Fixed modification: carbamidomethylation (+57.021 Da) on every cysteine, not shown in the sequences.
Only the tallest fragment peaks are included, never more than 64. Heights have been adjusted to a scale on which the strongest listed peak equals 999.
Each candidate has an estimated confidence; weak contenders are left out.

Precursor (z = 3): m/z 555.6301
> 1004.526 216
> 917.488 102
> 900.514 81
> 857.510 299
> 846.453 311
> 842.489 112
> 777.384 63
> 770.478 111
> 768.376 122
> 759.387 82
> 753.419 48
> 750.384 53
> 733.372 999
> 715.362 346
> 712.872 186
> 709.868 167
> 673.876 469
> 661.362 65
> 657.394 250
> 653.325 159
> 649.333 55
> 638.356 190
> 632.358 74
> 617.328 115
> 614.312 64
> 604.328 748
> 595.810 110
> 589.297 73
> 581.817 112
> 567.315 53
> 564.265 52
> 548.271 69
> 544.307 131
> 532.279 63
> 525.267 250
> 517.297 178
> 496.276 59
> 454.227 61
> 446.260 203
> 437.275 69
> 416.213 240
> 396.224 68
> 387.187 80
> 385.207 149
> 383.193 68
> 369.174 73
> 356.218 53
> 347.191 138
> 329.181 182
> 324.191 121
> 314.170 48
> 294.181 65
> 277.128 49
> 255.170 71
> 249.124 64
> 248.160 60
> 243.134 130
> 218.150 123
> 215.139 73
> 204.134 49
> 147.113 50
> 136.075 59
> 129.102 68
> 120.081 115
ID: AAIELYSALESAVEAK (near certain, 99%)
Molecular formula: C74H121N17O26 | Monoisotopic mass: 1663.8669 Da | Precursor error: +1.0 ppm | Matched intensity: 46% | Bond coverage: 11 of 15 | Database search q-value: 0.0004 | From protein: Mitochondrial ATP synthase subunit delta (PPAR00522_LOCUS737, E6PBK6) | Protein positions: 183-198 | Residues whose order the peaks leave open: A1-E4, L5-Y6
Identified fragments: 129.10 y1-H2O | 136.08 imm Y | 147.11 y1 | 215.14 internal IE-CO | 218.15 y2 | 243.13 internal IE | 314.17 internal AIE | 329.18 y3-H2O | 347.19 y3 | 356.22 internal IEL | 385.21 b4 | 387.19 internal ESAV | 446.26 y4 | 517.30 y5 | 604.33 y6 | 715.36 y7-H2O | 733.37 y7 | 846.45 y8 | 917.49 y9 | 1004.53 y10

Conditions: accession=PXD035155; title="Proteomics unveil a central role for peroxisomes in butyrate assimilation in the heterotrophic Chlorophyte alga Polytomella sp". Origin (species): Polytomella sp. SAG 198.80. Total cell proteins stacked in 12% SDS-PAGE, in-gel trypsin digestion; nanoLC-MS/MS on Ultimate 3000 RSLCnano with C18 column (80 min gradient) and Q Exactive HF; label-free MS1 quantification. Recorded for this sample: strain: SAG 198.80; material: cells; medium: HBP medium with butyrate (1 gC/L); time: exponential growth phase. The protease here was trypsin. Instrument used: Q Exactive HF.